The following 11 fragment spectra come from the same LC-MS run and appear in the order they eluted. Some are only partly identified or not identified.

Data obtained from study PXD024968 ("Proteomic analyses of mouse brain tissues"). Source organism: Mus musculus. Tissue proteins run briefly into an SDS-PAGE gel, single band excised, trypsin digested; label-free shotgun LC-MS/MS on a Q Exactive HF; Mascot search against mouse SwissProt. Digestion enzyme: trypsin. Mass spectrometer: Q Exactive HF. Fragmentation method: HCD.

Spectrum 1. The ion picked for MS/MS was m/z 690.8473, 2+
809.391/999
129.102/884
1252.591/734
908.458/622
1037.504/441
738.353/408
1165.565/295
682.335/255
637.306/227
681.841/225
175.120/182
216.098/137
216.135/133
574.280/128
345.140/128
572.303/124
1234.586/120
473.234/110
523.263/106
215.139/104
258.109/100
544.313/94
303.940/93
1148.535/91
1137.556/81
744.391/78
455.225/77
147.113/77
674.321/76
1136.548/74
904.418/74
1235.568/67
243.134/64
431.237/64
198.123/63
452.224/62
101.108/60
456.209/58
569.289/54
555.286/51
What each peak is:
175.120: y1 +R
452.224: y3 +NY
523.263: y4 +A
637.306: y5 +N
738.353: y6 +T
809.391: y7 +A
908.458: y8 +V
1037.504: y9 +E
1165.565: y10 +Q
1252.591: y11 +S
216.135: b2 +KS
473.234: b4 +QE
572.303: b5 +V
744.391: b7 +AT
1148.535: y10-NH3
574.280: y10-H2O^2+
1234.586: y11-H2O
1235.568: y11-NH3
198.123: b2-H2O
455.225: b4-H2O
456.209: b4-NH3
101.108: a1
544.313: a5
681.841: p-H2O^2+
682.335: p-NH3^2+
216.098: SQ internal
258.109: QE internal
345.140: SQE internal
Possible sequences:
1. KSQEVATNANYR, probability 99%
Matched intensity: 78%; Backbone bonds with an ion: 10 of 11; Organism: Mus musculus; Measured neutral mass: 1379.680 Da

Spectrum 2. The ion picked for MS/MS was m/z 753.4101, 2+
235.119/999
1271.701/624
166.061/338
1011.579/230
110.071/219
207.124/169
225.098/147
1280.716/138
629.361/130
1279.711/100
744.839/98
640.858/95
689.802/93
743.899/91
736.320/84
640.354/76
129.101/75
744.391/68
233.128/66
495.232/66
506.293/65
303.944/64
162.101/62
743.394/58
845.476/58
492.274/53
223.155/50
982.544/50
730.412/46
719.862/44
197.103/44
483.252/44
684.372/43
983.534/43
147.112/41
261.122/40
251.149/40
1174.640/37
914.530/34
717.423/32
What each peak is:
147.112: y1 +K
629.361: y5
730.412: y6 +T
914.530: y8 +AL
1011.579: y9 +P
506.293: y9^2+
1174.640: y10 +Y
1271.701: y11 +P
235.119: b2 +PH
495.232: b4 +PY
129.101: y1-H2O
207.124: a2
233.128: PY-CO internal
261.122: PY internal
483.252: PEQK internal
110.071: immonium H
Possible sequences:
1. PHPYPALTPEQKK, probability 99%
Matched intensity: 59%; Backbone bonds with an ion: 7 of 12; Organism: Mus musculus; Measured neutral mass: 1504.806 Da
Looks chimeric with: HSPSIHQSVVAVSR, charge 2, m/z 752.41; its peaks: b2 225.098, y7 717.423, y8 845.476, y9 982.544, y12 1279.711

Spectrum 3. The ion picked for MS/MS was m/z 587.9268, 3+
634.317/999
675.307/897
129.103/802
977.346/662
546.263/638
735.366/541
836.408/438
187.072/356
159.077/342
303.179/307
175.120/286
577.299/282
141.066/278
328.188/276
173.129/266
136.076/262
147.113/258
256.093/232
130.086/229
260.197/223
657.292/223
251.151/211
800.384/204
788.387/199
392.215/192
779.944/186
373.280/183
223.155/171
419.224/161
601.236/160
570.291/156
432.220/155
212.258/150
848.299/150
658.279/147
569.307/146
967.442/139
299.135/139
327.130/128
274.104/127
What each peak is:
147.113: y1 +K
392.215: y4 +SSA
577.299: y6 +GQ
634.317: y7 +G
735.366: y8 +T
836.408: y9 +T
187.072: b2 +AD
274.104: b3 +S
129.103: y1-H2O
130.086: y1-NH3
256.093: b3-H2O
327.130: b4-H2O
159.077: a2
136.076: immonium Y
Possible sequences:
1. ADSAEYSAMTTGGQSSAK, probability 99%
Matched intensity: 44%; Backbone bonds with an ion: 8 of 17; Organism: Mus musculus; Measured neutral mass: 1760.759 Da

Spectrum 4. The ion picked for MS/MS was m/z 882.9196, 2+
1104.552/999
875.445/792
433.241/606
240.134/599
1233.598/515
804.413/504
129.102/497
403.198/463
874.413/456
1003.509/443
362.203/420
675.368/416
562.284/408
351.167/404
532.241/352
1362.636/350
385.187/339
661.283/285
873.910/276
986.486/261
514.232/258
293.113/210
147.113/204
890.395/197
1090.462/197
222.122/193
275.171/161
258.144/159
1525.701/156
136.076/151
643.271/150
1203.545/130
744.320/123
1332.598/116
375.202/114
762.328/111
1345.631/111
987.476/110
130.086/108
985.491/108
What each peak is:
147.113: y1 +K
275.171: y2 +Q
362.203: y3 +S
433.241: y4 +A
562.284: y5 +E
675.368: y6 +L
804.413: y7 +E
875.445: y8 +A
1003.509: y9 +Q
1104.552: y10 +T
1233.598: y11 +E
1362.636: y12 +E
1525.701: y13 +Y
240.134: b2 +[Gln->pyro-Glu]-QK
403.198: b3 +Y
532.241: b4 +E
661.283: b5 +E
762.328: b6 +T
890.395: b7 +Q
1090.462: b9 +AE
1203.545: b10 +L
1332.598: b11 +E
129.102: y1-H2O
130.086: y1-NH3
258.144: y2-NH3
985.491: y9-H2O
986.486: y9-NH3
222.122: b2-H2O
385.187: b3-H2O
514.232: b4-H2O
643.271: b5-H2O
744.320: b6-H2O
375.202: a3
873.910: p-H2O^2+
874.413: p-NH3^2+
293.113: YE internal
136.076: immonium Y
Possible sequences:
1. [Gln->pyro-Glu]-QKYEETQAELEASQK, probability 99%
Matched intensity: 95%; Backbone bonds with an ion: 13 of 14; Organism: Mus musculus; Measured neutral mass: 1763.825 Da

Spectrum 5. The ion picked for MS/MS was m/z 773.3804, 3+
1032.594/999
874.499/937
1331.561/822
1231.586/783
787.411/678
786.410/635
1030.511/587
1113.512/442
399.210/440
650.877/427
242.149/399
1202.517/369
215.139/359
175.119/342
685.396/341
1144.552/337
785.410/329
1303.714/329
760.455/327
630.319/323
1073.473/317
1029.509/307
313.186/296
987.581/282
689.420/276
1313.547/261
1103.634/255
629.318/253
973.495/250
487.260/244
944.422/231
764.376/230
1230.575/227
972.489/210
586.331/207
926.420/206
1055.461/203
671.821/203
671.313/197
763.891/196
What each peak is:
689.420: y6
760.455: y7 +A
874.499: y8 +N
987.581: y9 +I
629.318: b5
944.422: b8 +AED
1073.473: b9 +E
1202.517: b10 +E
1331.561: b11 +E
1029.509: y18-H2O^2+
926.420: b8-H2O
1055.461: b9-H2O
1313.547: b11-H2O
215.139: a2
Possible sequences:
1. ELTERAEDEEEINAELTAKK, probability 90%
Matched intensity: 34%; Backbone bonds with an ion: 8 of 19; Organism: Mus musculus; Measured neutral mass: 2317.119 Da

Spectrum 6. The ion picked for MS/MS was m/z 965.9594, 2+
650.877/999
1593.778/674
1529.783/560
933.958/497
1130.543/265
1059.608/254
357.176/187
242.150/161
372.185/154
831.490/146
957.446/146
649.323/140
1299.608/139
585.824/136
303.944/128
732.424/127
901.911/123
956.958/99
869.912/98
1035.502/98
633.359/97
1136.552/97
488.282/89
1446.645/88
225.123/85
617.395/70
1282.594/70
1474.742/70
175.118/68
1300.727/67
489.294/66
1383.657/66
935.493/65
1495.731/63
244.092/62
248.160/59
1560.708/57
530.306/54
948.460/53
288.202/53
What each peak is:
489.294: y3 +WRK
649.323: y4 +C[Carbamidomethyl]
1035.502: y8
1136.552: y9 +T
1299.608: y10 +Y
1446.645: y11 +M[Oxidation]
901.911: y15^2+
372.185: b4
1282.594: b12
1495.731: y12-CH4SO
869.912: y15-CH4SO^2+
933.958: p-CH4SO^2+
956.958: p-H2O^2+
957.446: p-NH3^2+
Possible sequences:
1. KGADIM[Oxidation]YTGTLDC[Carbamidomethyl]WRK, probability 99%
Matched intensity: 29%; Backbone bonds with an ion: 8 of 15; Organism: Mus musculus; Measured neutral mass: 1929.904 Da

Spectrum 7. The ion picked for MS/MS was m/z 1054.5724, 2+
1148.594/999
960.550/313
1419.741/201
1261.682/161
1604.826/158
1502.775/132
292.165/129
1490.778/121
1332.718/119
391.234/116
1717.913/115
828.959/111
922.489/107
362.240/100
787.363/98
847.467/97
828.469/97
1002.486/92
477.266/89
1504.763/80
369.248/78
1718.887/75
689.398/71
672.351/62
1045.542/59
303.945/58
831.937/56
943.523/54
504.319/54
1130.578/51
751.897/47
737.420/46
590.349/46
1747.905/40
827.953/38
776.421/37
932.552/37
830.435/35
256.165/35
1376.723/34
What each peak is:
362.240: y3 +SKK
477.266: y4 +D
590.349: y5 +I
737.420: y6 +F
1148.594: y10
1261.682: y11 +I
1332.718: y12 +A
1419.741: y13 +S
1490.778: y14 +A
1604.826: y15 +N
1717.913: y16 +L
292.165: b2 +YK
391.234: b3 +V
504.319: b4 +L
689.398: b6 +NA
847.467: b8 +SA
960.550: b9 +I
1130.578: y10-H2O
830.435: b8-NH3
943.523: b9-NH3
932.552: a9
Possible sequences:
1. YKVLNASAIPEGQFIDSKK, probability 99%
Matched intensity: 70%; Backbone bonds with an ion: 12 of 18; Measured neutral mass: 2107.130 Da

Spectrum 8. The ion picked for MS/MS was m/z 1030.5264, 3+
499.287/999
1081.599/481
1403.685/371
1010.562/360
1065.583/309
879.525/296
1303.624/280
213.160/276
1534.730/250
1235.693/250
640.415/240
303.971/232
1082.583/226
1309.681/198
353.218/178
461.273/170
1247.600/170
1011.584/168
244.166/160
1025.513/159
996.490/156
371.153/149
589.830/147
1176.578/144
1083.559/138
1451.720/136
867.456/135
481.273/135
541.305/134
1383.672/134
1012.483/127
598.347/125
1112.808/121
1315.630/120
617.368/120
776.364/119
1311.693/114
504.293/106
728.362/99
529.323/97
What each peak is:
461.273: y4
867.456: y7 +KYD
996.490: y8 +E
1247.600: y10 +NH
1403.685: y12 +GV
1534.730: y13 +M
640.415: b6
1010.562: b10
1081.599: b11 +A
541.305: b11^2+
589.830: b12^2+ +P
1309.681: b13 +M
371.153: PSAD internal
Possible sequences:
1. RVIISAPSADAPMFVMGVNHEKYDNSLK, probability 90%
Matched intensity: 36%; Backbone bonds with an ion: 11 of 27; Measured neutral mass: 3088.557 Da

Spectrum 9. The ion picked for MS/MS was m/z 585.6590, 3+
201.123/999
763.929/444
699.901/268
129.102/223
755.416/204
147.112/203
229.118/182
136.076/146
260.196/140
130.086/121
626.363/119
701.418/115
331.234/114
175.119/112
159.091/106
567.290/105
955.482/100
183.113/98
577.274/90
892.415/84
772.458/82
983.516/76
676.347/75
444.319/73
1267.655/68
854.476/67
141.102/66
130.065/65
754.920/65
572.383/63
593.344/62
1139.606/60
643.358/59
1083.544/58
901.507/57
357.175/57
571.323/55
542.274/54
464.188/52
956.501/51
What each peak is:
147.112: y1 +K
260.196: y2 +L
331.234: y3 +A
444.319: y4 +L
572.383: y5 +Q
701.418: y6 +E
772.458: y7 +A
901.507: y8 +E
643.358: y11^2+ +RLD
699.901: y12^2+ +L
763.929: y13^2+ +Q
229.118: b2 +DL
357.175: b3 +Q
626.363: b5 +LR
854.476: b7 +LD
983.516: b8 +E
129.102: y1-H2O
130.086: y1-NH3
754.920: y13-H2O^2+
201.123: a2
Possible sequences:
1. DLQLRLDEAEQLALK, probability 99%
Matched intensity: 67%; Backbone bonds with an ion: 12 of 14; Organism: Mus musculus; Measured neutral mass: 1753.955 Da

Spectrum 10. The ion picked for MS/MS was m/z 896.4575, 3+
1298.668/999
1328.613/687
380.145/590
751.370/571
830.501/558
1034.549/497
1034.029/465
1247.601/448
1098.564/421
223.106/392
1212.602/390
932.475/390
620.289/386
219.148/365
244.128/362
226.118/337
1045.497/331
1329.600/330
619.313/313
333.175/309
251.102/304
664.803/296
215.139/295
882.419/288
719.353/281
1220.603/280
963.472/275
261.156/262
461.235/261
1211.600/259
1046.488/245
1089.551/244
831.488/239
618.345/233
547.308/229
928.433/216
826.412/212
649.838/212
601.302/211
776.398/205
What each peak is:
333.175: y3 +GEK
547.308: y5 +TL
618.345: y6 +A
830.501: y8 +VL
619.313: b5
1212.602: y23-NH3^2+
601.302: b5-H2O
219.148: a2
Possible sequences:
1. VFDKEGNGTVM[Oxidation]GAELRHVLATLGEK, probability 60%
2. something else, probability 40%
Measured neutral mass: 2686.351 Da

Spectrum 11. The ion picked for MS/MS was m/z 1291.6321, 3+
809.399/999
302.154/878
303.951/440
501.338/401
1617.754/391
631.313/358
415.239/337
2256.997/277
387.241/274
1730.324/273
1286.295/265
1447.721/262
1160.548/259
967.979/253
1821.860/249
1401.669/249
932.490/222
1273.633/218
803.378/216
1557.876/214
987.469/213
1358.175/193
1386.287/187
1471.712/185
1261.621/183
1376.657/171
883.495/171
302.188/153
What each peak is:
501.338: y4
932.490: y7 +RC[Carbamidomethyl]D
1261.621: y10 +AEE
631.313: y10^2+
1376.657: y11 +D
809.399: y14^2+ +GLA
1471.712: y26^2+
1821.860: y32^2+
302.154: b3 +MVA
415.239: b4 +L
803.378: b7 +MQE
1160.548: b10 +KND
1273.633: b11 +L
1401.669: b12 +Q
387.241: a4
Possible sequences:
1. MVALMQEKNDLQLQVQAEADGLADAEERC[Carbamidomethyl]DQLIK, probability 90%
Matched intensity: 61%; Backbone bonds with an ion: 13 of 33; Organism: Mus musculus; Measured neutral mass: 3871.874 Da